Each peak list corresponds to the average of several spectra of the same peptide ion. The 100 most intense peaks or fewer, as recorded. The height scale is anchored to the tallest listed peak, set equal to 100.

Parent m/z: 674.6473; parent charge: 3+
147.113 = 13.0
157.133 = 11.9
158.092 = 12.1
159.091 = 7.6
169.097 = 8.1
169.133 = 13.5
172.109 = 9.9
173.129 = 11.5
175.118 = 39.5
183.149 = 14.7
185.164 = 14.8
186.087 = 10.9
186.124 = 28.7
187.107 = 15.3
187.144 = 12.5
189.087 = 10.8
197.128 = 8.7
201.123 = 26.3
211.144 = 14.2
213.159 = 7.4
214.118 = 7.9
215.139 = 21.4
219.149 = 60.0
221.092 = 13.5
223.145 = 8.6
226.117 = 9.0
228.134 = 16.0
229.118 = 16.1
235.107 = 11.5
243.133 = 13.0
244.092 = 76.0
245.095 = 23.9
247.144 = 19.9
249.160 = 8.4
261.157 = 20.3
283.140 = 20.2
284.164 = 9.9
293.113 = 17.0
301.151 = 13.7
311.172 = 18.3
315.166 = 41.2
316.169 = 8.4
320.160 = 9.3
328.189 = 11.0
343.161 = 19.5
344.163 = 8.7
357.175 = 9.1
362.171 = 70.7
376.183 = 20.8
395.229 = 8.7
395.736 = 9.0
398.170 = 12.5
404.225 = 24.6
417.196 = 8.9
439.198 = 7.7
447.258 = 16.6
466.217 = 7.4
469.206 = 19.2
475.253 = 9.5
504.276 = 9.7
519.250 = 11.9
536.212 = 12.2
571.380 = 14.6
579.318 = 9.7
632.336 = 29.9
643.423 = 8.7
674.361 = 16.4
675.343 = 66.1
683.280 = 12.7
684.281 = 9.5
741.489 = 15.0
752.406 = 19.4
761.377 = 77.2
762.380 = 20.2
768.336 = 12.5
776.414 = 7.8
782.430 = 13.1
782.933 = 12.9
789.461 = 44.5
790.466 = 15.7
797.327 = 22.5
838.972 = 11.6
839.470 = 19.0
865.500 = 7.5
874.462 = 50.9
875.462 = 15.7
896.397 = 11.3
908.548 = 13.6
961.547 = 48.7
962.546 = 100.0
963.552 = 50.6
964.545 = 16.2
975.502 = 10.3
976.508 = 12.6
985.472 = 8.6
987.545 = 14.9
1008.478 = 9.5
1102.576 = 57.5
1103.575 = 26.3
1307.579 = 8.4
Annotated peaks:
147.113  y1
261.157  y3
376.183  y4
536.212  y5
683.280  y6
797.327  y7
896.397  y8
221.092  b2
320.160  b3
504.276  b5
186.124  y2-H2O
187.107  y2-NH3
684.281  y6 M+1
Match: YGVIALGDSSYVNFC(cam)N(deam)GGK
Est. probability: 0.90
Elemental formula: C89H132N22O30S
Theoretical neutral mass: 2020.9200 Da
Explained intensity: 10%
Backbone bonds with an ion: 10 of 18
Protein: Flavodoxin YqcA (yqcA, P65367)
Protein positions: 87-105
Order taken from the database: Y1-G2, I4-A5, L6-Y11

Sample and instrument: Sample species: Escherichia coli. Ion dissociation was performed by HCD.